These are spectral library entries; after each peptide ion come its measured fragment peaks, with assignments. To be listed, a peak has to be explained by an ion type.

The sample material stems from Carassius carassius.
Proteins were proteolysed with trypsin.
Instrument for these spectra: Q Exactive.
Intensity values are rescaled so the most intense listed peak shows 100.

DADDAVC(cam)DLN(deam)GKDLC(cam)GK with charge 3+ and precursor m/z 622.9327
• '159.076' '40.9' a2
• '187.071' '25.5' b2
• '204.134' '3.3' y2
• '274.102' '2.3' a3
• '276.064' '12.5' internal-C(cam)D
• '284.090' '2.0' b3-H2O
• '302.098' '28.3' b3
• '364.164' '4.7' y3
• '375.132' '9.9' internal-VC(cam)D
• '389.149' '3.9' internal-C(cam)DL
• '399.115' '2.7' b4-H2O
• '401.169' '2.7' internal-DDAV
• '417.126' '3.0' b4
• '446.711' '3.6' y8++
• '477.250' '8.5' y4
• '488.155' '2.8' b5
• '503.252' '3.0' y9++
• '560.766' '2.7' y10++
• '587.234' '3.1' b6
• '592.272' '4.3' y5
• '632.270' '4.6' y11-NH3++
• '725.833' '18.2' y13++
• '777.388' '25.9' y7
• '892.420' '55.6' y8
• '1005.500' '15.3' y9
• '1120.526' '17.4' y10
• '1280.556' '100.0' y11
• '1379.624' '27.0' y12
• '1680.717' '30.5' y15
Estimated probability: 99%

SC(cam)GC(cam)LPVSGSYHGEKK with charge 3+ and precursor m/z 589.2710
• '169.134' '8.2' internal-PV-CO
• '187.108' '2.1' internal-VS
• '197.129' '3.2' internal-PV
• '211.144' '1.3' internal-LP
• '218.060' '9.8' internal-C(cam)G
• '220.076' '2.5' a2
• '248.070' '10.4' b2
• '275.208' '3.1' y2
• '284.161' '1.5' internal-PVS
• '287.081' '2.0' b3-H2O
• '305.092' '2.6' b3
• '331.144' '2.3' internal-GC(cam)L
• '378.091' '2.7' internal-C(cam)GC(cam)
• '461.271' '4.2' y4
• '465.122' '2.7' b4
• '487.197' '1.3' internal-YHGE
• '578.209' '3.1' b5
• '598.331' '3.6' y5
• '761.394' '2.8' y6
• '848.422' '2.3' y7
• '905.448' '10.6' y8
• '974.477' '4.7' y9-H2O
• '992.480' '44.3' y9
• '1091.554' '8.1' y10
• '1170.600' '10.0' y11-H2O
• '1188.601' '100.0' y11
• '1301.683' '13.4' y12
• '1461.706' '1.9' y13
• '1500.728' '1.5' y14-H2O
• '1518.736' '23.5' y14
Estimated probability: 99%